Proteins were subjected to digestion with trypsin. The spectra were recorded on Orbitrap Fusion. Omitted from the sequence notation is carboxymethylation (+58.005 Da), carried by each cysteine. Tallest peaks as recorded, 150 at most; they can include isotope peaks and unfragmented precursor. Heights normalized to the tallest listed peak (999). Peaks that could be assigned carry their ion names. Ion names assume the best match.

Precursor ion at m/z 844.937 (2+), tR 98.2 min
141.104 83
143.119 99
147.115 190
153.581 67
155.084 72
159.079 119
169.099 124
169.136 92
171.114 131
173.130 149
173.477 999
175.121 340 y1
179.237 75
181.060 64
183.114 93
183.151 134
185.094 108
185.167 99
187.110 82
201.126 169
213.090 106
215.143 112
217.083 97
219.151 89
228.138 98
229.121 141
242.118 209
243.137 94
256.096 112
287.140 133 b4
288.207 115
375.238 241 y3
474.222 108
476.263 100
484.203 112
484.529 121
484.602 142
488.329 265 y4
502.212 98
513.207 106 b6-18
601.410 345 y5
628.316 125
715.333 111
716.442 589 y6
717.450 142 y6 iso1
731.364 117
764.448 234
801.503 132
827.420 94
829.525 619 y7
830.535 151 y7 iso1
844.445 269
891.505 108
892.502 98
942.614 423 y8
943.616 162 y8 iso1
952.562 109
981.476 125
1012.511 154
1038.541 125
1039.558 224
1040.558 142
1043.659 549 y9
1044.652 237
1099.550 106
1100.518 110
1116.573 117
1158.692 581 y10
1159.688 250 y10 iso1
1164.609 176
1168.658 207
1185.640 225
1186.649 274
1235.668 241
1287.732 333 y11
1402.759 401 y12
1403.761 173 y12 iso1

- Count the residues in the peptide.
  A total of 16 residues.

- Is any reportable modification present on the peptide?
  None.

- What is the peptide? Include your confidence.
  #1 GAGTDEDTLIDIIVTR (near certain)